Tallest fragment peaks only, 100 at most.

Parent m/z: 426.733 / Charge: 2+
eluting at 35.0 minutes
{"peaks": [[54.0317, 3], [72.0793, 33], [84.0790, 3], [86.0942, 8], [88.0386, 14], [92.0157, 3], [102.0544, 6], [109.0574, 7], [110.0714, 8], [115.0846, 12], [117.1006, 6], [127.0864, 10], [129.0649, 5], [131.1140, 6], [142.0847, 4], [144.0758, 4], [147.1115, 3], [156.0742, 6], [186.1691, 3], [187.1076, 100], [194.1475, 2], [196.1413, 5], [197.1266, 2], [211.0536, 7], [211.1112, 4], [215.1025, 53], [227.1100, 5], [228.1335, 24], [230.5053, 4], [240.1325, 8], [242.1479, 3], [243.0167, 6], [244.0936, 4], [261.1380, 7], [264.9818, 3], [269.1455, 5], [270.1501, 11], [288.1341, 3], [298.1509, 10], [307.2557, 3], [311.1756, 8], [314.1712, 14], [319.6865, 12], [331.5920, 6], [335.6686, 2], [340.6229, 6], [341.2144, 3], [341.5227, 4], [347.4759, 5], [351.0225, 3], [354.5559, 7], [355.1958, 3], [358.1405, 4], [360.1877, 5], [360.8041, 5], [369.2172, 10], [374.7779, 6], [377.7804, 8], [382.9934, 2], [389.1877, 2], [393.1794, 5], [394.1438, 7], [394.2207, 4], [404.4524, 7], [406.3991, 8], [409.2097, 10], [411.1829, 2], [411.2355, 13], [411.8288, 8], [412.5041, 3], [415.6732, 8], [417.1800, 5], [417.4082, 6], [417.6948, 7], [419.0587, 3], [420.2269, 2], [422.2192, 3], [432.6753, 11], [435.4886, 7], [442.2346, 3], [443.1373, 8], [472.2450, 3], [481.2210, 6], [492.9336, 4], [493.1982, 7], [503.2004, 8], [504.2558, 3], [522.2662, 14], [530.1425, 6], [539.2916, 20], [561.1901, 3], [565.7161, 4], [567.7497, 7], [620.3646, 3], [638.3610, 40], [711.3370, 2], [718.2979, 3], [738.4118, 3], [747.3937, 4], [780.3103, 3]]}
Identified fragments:
  156.0742 y1 +H
  227.1100 y2 +A
  298.1509 y3 +A
  411.2355 y4 +L
  539.2916 y5 +Q
  270.1501 y5(2+)
  638.3610 y6 +V
  319.6865 y6(2+)
  369.2172 y7(2+) +V
  215.1025 b2 +DV
  314.1712 b3 +V
  442.2346 b4 +Q
  522.2662 y5-17
  311.1756 y6-17(2+)
  88.0386 a1
  187.1076 a2
  228.1335 internal VQ
  242.1479 internal QL
  72.0793 imm. V
  86.0942 imm. L/I
  110.0714 imm. H
Best candidate: DVVQLAAH, probability 99%
Modified residues: none | Molecular formula: C37H61N11O12 | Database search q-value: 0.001 | Species: Haloferax mediterranei | Measured neutral mass: 851.451 Da

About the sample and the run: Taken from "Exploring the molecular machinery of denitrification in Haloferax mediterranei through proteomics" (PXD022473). The specimen is from Haloferax mediterranei ATCC 33500. Experimental condition: strain: R-4 (ATCC 33500); material: membrane fraction (detergent micelles); genotype: wild type; treatment: anaerobic with 50 mM nitrate (denitrifying); time: 6 days anaerobic incubation; medium: 20% salt water with 0.5% yeast extract; extract: Triton X-100 solubilised membrane proteins; method: reversed-phase peptide LC, positive ESI QTOF, Auto MS/MS. The proteins had been digested by trypsin. The fragments were produced by CID.